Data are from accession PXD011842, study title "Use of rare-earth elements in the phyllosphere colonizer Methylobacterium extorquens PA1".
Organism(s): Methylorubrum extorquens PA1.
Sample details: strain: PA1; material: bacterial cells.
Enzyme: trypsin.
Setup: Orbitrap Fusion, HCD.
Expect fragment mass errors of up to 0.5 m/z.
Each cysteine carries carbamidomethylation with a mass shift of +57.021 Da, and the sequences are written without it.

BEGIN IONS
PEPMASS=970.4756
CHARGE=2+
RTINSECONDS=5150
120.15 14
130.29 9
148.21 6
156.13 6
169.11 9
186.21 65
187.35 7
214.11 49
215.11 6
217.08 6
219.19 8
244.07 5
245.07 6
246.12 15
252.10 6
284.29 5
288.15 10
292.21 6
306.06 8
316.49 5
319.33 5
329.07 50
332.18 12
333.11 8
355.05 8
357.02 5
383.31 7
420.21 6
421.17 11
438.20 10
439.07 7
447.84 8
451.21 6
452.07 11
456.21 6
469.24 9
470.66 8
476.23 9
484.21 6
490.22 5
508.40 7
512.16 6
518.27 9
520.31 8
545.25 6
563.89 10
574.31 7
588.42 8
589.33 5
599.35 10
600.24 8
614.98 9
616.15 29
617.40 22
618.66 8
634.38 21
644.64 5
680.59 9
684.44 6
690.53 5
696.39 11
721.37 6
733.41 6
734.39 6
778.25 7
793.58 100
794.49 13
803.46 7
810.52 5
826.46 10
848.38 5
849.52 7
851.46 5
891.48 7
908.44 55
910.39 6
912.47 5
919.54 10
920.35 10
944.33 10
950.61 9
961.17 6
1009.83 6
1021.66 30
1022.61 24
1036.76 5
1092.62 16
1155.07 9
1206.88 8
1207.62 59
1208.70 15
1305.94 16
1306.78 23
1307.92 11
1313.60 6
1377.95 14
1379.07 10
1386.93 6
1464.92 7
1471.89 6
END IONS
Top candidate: NVDFSAVDAIDPTSYVAR
Confidence: 99%
Chemical formula: C85H130N22O30
Calculated monoisotopic mass: 1938.9323 Da
Mass error: +2.2 ppm
Matched intensity: 58%
Backbone bonds with an ion: 13 of 17
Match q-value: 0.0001
Neutral mass: 1938.937 Da
Ions assigned:
120.15 imm. F
186.21 a(2)
214.11 b(2)
246.12 y(2)
329.07 b(3)
476.23 b(4)
490.22 y(4)-18
508.40 y(4)
545.25 b(5)-18
616.15 b(6)-18
617.40 b(6)-17
634.38 b(6)
680.59 y(13)-18(2+)
696.39 y(6)
733.41 b(7)
793.58 y(7)
794.49 y(7) iso1
848.38 b(8)
908.44 y(8)
919.54 b(9)
1021.66 y(9)
1022.61 y(9) iso1
1092.62 y(10)
1207.62 y(11)
1208.70 y(11) iso1
1306.78 y(12)
1307.92 y(12) iso1
1377.95 y(13)
1379.07 y(13) iso1
1464.92 y(14)